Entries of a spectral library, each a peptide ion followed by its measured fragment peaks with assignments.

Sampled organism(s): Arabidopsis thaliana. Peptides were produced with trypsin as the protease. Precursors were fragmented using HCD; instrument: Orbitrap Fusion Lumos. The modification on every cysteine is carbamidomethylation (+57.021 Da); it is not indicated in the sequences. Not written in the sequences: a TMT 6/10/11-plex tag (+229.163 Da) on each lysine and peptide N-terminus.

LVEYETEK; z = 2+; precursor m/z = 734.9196
ion at 110.071, 6.02
ion at 115.021, 4.50
ion at 136.076, 3.88 (Imm-Y)
ion at 160.043, 5.53
ion at 173.150, 4.73
ion at 175.119, 7.39
ion at 175.156, 5.93
ion at 178.313, 11.58
ion at 186.153, 3.35
ion at 187.072, 2.34
ion at 188.160, 5.37
ion at 229.168, 3.11
ion at 230.170, 100.00 (intact tag)
ion at 248.181, 19.75
ion at 251.053, 2.44
ion at 301.208, 2.42
ion at 313.244, 2.43
ion at 315.260, 25.60 (a1+)
ion at 317.203, 2.60
ion at 343.255, 49.57 (b1+)
ion at 344.214, 2.25
ion at 376.277, 42.97 (y1+)
ion at 393.234, 3.11
ion at 398.712, 3.32
ion at 414.328, 6.55 (a2+)
ion at 432.230, 4.02
ion at 433.298, 6.05
ion at 442.324, 29.98 (b2+)
ion at 450.241, 3.60
ion at 459.119, 2.45
ion at 465.160, 4.44
ion at 505.320, 12.69 (y2+)
ion at 513.769, 7.08
ion at 532.367, 2.91
ion at 543.372, 6.81 (a3+)
ion at 547.258, 12.06
ion at 562.341, 2.69
ion at 571.366, 40.39 (b3+)
ion at 579.290, 6.36
ion at 585.358, 2.23
ion at 588.344, 4.82
ion at 597.357, 2.97
ion at 606.367, 27.17 (y3+)
ion at 634.377, 3.73
ion at 659.357, 5.60
ion at 661.355, 5.76
ion at 675.316, 4.21
ion at 675.387, 2.98
ion at 691.351, 2.50
ion at 694.868, 2.38
ion at 700.402, 2.49
ion at 702.381, 4.74
ion at 706.434, 5.03
ion at 712.908, 4.47
ion at 717.400, 4.29 (y4-H2O+)
ion at 721.412, 2.23
ion at 723.352, 3.02
ion at 725.913, 11.39 (p-H2O++)
ion at 728.715, 3.39
ion at 729.051, 2.57
ion at 780.378, 3.09
ion at 796.415, 2.92
ion at 803.482, 2.48
ion at 819.946, 3.22
ion at 820.478, 2.61
ion at 828.452, 5.59
ion at 835.478, 4.84 (a5+)
ion at 863.473, 24.30 (b5+)
ion at 869.405, 2.44
ion at 879.445, 2.36
ion at 882.481, 4.38
ion at 885.974, 2.48
ion at 886.465, 3.09
ion at 893.454, 2.37
ion at 898.474, 28.94 (y5+)
ion at 904.965, 2.48
ion at 920.497, 2.12
ion at 936.531, 2.44 (a6+)
ion at 964.519, 9.48 (b6+)
ion at 968.537, 15.88
ion at 977.494, 6.21
ion at 1004.545, 4.34
ion at 1009.502, 5.29 (y6-H2O+)
ion at 1010.534, 2.71
ion at 1014.012, 2.17
ion at 1022.519, 5.38
ion at 1027.516, 29.88 (y6+)
ion at 1065.569, 2.79 (a7+)
ion at 1075.549, 2.67 (b7-H2O+)
ion at 1093.563, 14.32 (b7+)
ion at 1108.573, 2.38 (y7-H2O+)
ion at 1111.572, 8.13
ion at 1126.584, 36.93 (y7+)
ion at 1239.668, 15.65
ion at 1293.689, 6.65
ion at 1294.687, 7.52
ion at 1296.693, 4.82
ion at 1309.687, 2.68
ion at 1310.703, 24.50
ion at 1311.705, 52.13
Est. probability: 99%

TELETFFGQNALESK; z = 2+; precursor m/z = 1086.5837
ion at 136.076, 4.20
ion at 156.066, 6.88
ion at 175.156, 5.16
ion at 176.159, 6.86
ion at 178.306, 44.38
ion at 178.316, 24.08
ion at 188.159, 7.54
ion at 197.128, 4.38
ion at 223.958, 4.11
ion at 228.135, 4.17
ion at 229.167, 9.16
ion at 230.114, 5.07
ion at 230.170, 100.00 (intact tag)
ion at 243.108, 5.40 (QN internal)
ion at 248.058, 13.25
ion at 262.086, 4.54
ion at 281.124, 5.56
ion at 295.142, 4.86
ion at 299.136, 5.37
ion at 302.117, 4.48
ion at 303.223, 7.35 (a1+)
ion at 305.080, 7.72
ion at 313.151, 6.90
ion at 331.218, 27.68 (b1+)
ion at 362.102, 8.13
ion at 375.169, 4.68
ion at 376.276, 35.36 (y1+)
ion at 412.222, 5.00
ion at 417.145, 4.35
ion at 427.194, 6.12
ion at 432.265, 14.85 (a2+)
ion at 433.297, 6.55
ion at 445.140, 5.49
ion at 459.259, 4.30
ion at 460.261, 71.29 (b2+)
ion at 462.304, 5.43
ion at 463.308, 62.40 (y2+)
ion at 464.150, 5.03
ion at 477.752, 8.45
ion at 485.331, 5.42
ion at 490.318, 12.19
ion at 528.179, 6.71
ion at 545.350, 16.70 (a3+)
ion at 573.345, 34.78 (b3+)
ion at 574.341, 6.60 (y3-H2O+)
ion at 592.350, 34.23 (y3+)
ion at 653.376, 8.77
ion at 674.393, 12.56 (a4+)
ion at 702.388, 67.69 (b4+)
ion at 705.435, 29.66 (y4+)
ion at 719.426, 5.45
ion at 726.905, 5.80
ion at 729.439, 4.97
ion at 759.411, 11.09
ion at 775.436, 5.99 (a5+)
ion at 776.471, 20.28 (y5+)
ion at 781.683, 4.77
ion at 785.425, 18.72 (b5-H2O+)
ion at 791.465, 5.71
ion at 793.444, 7.24
ion at 803.435, 53.05 (b5+)
ion at 857.442, 4.88
ion at 873.491, 5.21 (y6-NH3+)
ion at 890.502, 52.63
ion at 902.751, 4.27
ion at 904.497, 5.10
ion at 922.509, 20.17 (a6+)
ion at 932.495, 20.75 (b6-H2O+)
ion at 950.504, 36.29 (b6+)
ion at 954.495, 12.42
ion at 1001.557, 4.50
ion at 1003.584, 4.53
ion at 1004.581, 6.05
ion at 1018.575, 9.29 (y7+)
ion at 1054.563, 8.22
ion at 1064.567, 7.96
ion at 1068.582, 4.98
ion at 1069.572, 17.94 (a7+)
ion at 1075.597, 38.28 (y8+)
ion at 1077.576, 21.55 (p-H2O++)
ion at 1079.566, 5.61 (b7-H2O+)
ion at 1097.571, 29.74 (b7+)
ion at 1154.594, 20.02 (b8+)
ion at 1171.625, 7.23
ion at 1222.662, 26.83 (y9+)
ion at 1250.422, 4.25
ion at 1282.648, 14.15 (b9+)
ion at 1352.700, 5.84 (y10-NH3+)
ion at 1369.727, 23.52 (y10+)
ion at 1396.699, 16.07 (b10+)
ion at 1467.734, 14.64 (b11+)
ion at 1470.778, 15.94 (y11+)
ion at 1580.781, 5.80
ion at 1581.810, 5.56 (y12-H2O+)
ion at 1599.824, 10.53 (y12+)
ion at 1709.886, 4.69
ion at 1712.897, 7.68 (y13+)
ion at 1957.809, 22.32
ion at 1959.013, 9.29
ion at 1959.603, 4.48
Est. probability: 99%

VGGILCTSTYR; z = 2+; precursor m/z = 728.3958
ion at 110.071, 14.78
ion at 112.087, 6.24 (Imm-R-NH3)
ion at 120.081, 5.30
ion at 133.043, 12.53 (Imm-C(cam))
ion at 136.076, 9.90 (Imm-Y)
ion at 158.092, 9.26 (y1-NH3+)
ion at 169.134, 3.54
ion at 173.149, 3.59
ion at 175.119, 44.95 (y1+)
ion at 176.160, 4.27
ion at 178.312, 37.90
ion at 185.128, 3.71
ion at 188.160, 5.44
ion at 230.170, 100.00 (intact tag)
ion at 237.124, 4.67
ion at 247.128, 4.60
ion at 248.181, 15.00
ion at 259.094, 3.88
ion at 273.213, 12.29
ion at 292.079, 3.78
ion at 301.208, 18.64
ion at 301.244, 22.05 (a1+)
ion at 318.124, 19.06
ion at 321.157, 8.34 (y2-NH3+)
ion at 326.172, 3.62
ion at 329.240, 22.51 (b1+)
ion at 335.150, 4.24
ion at 338.183, 4.28 (y2+)
ion at 376.276, 12.48
ion at 386.260, 5.16 (b2+)
ion at 387.256, 5.10
ion at 415.250, 17.94
ion at 420.263, 6.74
ion at 422.203, 4.22 (y3-NH3+)
ion at 428.262, 3.65
ion at 431.239, 5.53
ion at 443.283, 10.77 (b3+)
ion at 449.166, 8.95
ion at 466.191, 18.95
ion at 528.372, 7.60 (a4+)
ion at 530.315, 3.79
ion at 534.327, 7.24
ion at 541.122, 3.56
ion at 544.332, 3.74
ion at 556.368, 24.46 (b4+)
ion at 562.321, 8.21
ion at 595.234, 17.69
ion at 619.343, 26.63
ion at 622.358, 3.71
ion at 627.311, 3.58 (y5+)
ion at 643.399, 4.09
ion at 669.452, 20.39 (b5+)
ion at 678.391, 7.44
ion at 682.847, 9.16
ion at 704.435, 8.63
ion at 705.900, 3.99
ion at 706.383, 18.53
ion at 713.388, 4.62
ion at 714.441, 4.09
ion at 719.398, 21.41 (p-H2O++)
ion at 719.840, 13.98
ion at 723.331, 4.68
ion at 723.832, 6.19
ion at 724.273, 3.79
ion at 732.426, 25.89
ion at 779.871, 3.83
ion at 787.339, 6.34 (y6+)
ion at 816.492, 4.44
ion at 819.410, 5.78
ion at 829.483, 10.50 (b6+)
ion at 833.475, 3.73
ion at 837.358, 5.71
ion at 861.470, 30.30
ion at 894.385, 16.33
ion at 898.495, 7.48
ion at 900.426, 8.90 (y7+)
ion at 902.535, 4.24 (a7+)
ion at 930.526, 4.94 (b7+)
ion at 962.519, 6.46
ion at 990.515, 34.52
ion at 1013.508, 7.42 (y8+)
ion at 1017.566, 5.66 (b8+)
ion at 1041.454, 15.98
ion at 1070.534, 9.63 (y9+)
ion at 1092.526, 4.24
ion at 1100.598, 7.91 (b9-H2O+)
ion at 1118.608, 6.04 (b9+)
ion at 1121.556, 7.16
ion at 1127.556, 56.00 (y10+)
ion at 1138.464, 6.22
ion at 1155.496, 26.43
ion at 1226.627, 14.45
ion at 1254.629, 5.51
ion at 1280.659, 6.63
ion at 1281.544, 5.43
ion at 1283.660, 4.06
ion at 1297.660, 23.60
ion at 1298.561, 34.44
ion at 1298.672, 42.01
ion at 1301.576, 26.26
Est. probability: 99%

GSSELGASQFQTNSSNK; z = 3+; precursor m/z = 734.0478
ion at 110.071, 5.25
ion at 120.081, 34.03 (Imm-F)
ion at 165.103, 4.39
ion at 175.119, 6.33
ion at 178.305, 20.42
ion at 178.315, 25.62
ion at 198.088, 9.03 (SQ-H2O internal)
ion at 212.103, 4.96
ion at 213.087, 6.03
ion at 216.098, 30.44 (SQ internal)
ion at 230.170, 53.79 (intact tag)
ion at 231.113, 4.64
ion at 248.181, 15.57
ion at 259.108, 4.88
ion at 276.135, 14.85 (QF internal)
ion at 294.076, 12.84
ion at 301.244, 4.43
ion at 324.688, 6.64
ion at 326.146, 4.13
ion at 329.193, 9.07
ion at 329.238, 6.20
ion at 352.195, 12.91
ion at 374.224, 5.78 (b2+)
ion at 376.277, 41.84 (y1+)
ion at 380.204, 46.15
ion at 380.706, 49.74
ion at 398.258, 4.31
ion at 416.225, 24.57
ion at 422.749, 4.99
ion at 433.297, 4.09
ion at 436.746, 22.99
ion at 450.737, 9.59
ion at 458.283, 4.27
ion at 459.245, 10.70
ion at 461.257, 6.26 (b3+)
ion at 473.293, 5.09 (y2-NH3+)
ion at 473.329, 4.20
ion at 474.198, 4.30
ion at 490.320, 34.35 (y2+)
ion at 493.289, 5.77
ion at 505.318, 5.02
ion at 527.799, 4.14
ion at 535.808, 10.55
ion at 560.284, 4.49
ion at 562.305, 4.75 (a4+)
ion at 577.352, 53.96 (y3+)
ion at 588.302, 4.14
ion at 589.295, 3.99
ion at 590.300, 72.54 (b4+)
ion at 597.306, 6.76
ion at 631.342, 11.14
ion at 635.340, 3.96
ion at 646.372, 4.90 (y4-H2O+)
ion at 663.330, 6.58
ion at 664.384, 62.38 (y4+)
ion at 675.389, 7.22 (a5+)
ion at 692.384, 11.60
ion at 703.384, 47.16 (b5+)
ion at 706.370, 4.84
ion at 725.865, 3.95
ion at 725.931, 5.27
ion at 742.396, 6.92 (b6-H2O+)
ion at 759.401, 18.02
ion at 760.406, 100.00 (b6+)
ion at 778.428, 50.26 (y5+)
ion at 803.448, 23.03 (a7+)
ion at 831.443, 70.53 (b7+)
ion at 861.468, 8.41 (y6-H2O+)
ion at 862.451, 20.19 (y6-NH3+)
ion at 872.487, 9.43
ion at 878.472, 4.75
ion at 879.475, 73.06 (y6+)
ion at 890.482, 4.95 (a8+)
ion at 900.464, 20.98 (b8-H2O+)
ion at 903.480, 4.79
ion at 917.490, 4.39
ion at 918.475, 39.35 (b8+)
ion at 935.502, 10.94
ion at 972.498, 8.15
ion at 973.474, 5.80
ion at 985.566, 5.34
ion at 989.521, 12.00 (y7-H2O+)
ion at 990.509, 20.55 (y7-NH3+)
ion at 1007.534, 24.20 (y7+)
ion at 1018.541, 12.33 (a9+)
ion at 1028.524, 21.30 (b9-H2O+)
ion at 1046.534, 64.45 (b9+)
ion at 1070.609, 7.87
ion at 1119.569, 6.01
ion at 1136.589, 4.00 (y8-H2O+)
ion at 1137.575, 9.61 (y8-NH3+)
ion at 1138.553, 5.10
ion at 1139.644, 4.24
ion at 1154.603, 17.30 (y8+)
ion at 1165.603, 10.65 (a10+)
ion at 1193.603, 19.69 (b10+)
ion at 1308.657, 5.39
ion at 1309.656, 9.30
ion at 1312.665, 4.30
ion at 1321.666, 12.39 (b11+)
Est. probability: 99%